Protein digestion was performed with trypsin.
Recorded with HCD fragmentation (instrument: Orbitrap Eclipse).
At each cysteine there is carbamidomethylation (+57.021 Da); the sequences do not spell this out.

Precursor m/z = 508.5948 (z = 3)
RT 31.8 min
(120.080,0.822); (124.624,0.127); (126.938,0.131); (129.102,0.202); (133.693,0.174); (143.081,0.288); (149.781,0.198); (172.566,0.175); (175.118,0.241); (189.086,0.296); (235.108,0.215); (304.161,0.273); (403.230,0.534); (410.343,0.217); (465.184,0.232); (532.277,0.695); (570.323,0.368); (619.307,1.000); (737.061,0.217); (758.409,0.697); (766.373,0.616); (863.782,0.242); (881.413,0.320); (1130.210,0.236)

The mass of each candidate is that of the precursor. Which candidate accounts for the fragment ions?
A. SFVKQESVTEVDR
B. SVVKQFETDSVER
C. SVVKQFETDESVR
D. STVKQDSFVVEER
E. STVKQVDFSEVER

Option E. b and y ions matched: 3 for A, 3 for B, 1 for C, 4 for D and 9 for E.

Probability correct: 99%
Identified fragments: {"619.307": "y5", "120.080": "immonium F", "758.409": "b7", "532.277": "y4", "766.373": "y6", "403.230": "y3", "881.413": "y7", "189.086": "b2", "304.161": "y2", "175.118": "y1", "235.108": "int(FS)"}